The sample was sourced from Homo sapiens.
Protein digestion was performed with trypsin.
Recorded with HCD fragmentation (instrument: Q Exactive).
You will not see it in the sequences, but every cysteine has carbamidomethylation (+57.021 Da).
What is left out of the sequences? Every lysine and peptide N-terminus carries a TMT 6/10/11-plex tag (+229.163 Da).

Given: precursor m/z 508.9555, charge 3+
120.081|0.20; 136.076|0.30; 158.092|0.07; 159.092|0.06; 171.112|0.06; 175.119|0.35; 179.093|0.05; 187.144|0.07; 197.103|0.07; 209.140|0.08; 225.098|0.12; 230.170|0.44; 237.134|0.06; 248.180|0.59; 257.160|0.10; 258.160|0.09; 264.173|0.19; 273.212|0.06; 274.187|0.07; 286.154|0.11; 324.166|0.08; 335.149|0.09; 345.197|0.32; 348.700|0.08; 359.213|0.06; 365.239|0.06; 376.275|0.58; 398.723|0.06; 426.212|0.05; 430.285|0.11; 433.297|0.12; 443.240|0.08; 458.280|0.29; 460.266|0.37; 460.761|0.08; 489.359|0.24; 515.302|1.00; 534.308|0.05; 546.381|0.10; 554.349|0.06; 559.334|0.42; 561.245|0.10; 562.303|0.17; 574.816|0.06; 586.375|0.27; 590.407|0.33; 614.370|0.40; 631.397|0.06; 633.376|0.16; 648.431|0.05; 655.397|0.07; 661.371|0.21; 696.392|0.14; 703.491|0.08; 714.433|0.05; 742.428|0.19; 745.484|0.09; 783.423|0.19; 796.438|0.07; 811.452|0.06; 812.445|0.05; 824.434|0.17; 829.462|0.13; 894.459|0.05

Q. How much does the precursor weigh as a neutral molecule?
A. The expression (m/z − 1.00728) × 3 evaluates to 1523.845 Da.

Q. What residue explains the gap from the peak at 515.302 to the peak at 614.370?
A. With a residue mass of 99.068, valine (V) matches the gap of 99.068.

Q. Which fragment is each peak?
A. {"y1-NH3": 158.092, "imm(W)": 159.092, "internal IG": 171.112, "y1": 175.119, "internal SH-CO": 197.103, "internal HV-CO": 209.140, "internal SH": 225.098, "tag ion": 230.170, "internal HV": 237.134, "y2-NH3": 257.160, "internal VW-CO": 258.160, "y2": 274.187, "internal VW": 286.154, "internal SHV": 324.166, "b1": 345.197, "y5 2+": 348.700, "a2": 430.285, "y3-NH3": 443.240, "b2": 458.280, "y3": 460.266, "b3": 515.302, "y4": 559.334, "a4": 586.375, "b4": 614.370, "y5": 696.392, "a5": 714.433, "b5": 742.428, "y6": 783.423, "b6-H2O": 811.452, "b6": 829.462, "y7-NH3": 894.459}

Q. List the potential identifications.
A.
* DIGVQSHVWVR | confident

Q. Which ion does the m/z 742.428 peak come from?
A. m/z 742.428 is assigned as b5, that is, the first 5 residues (DIGVQ), charge 1+.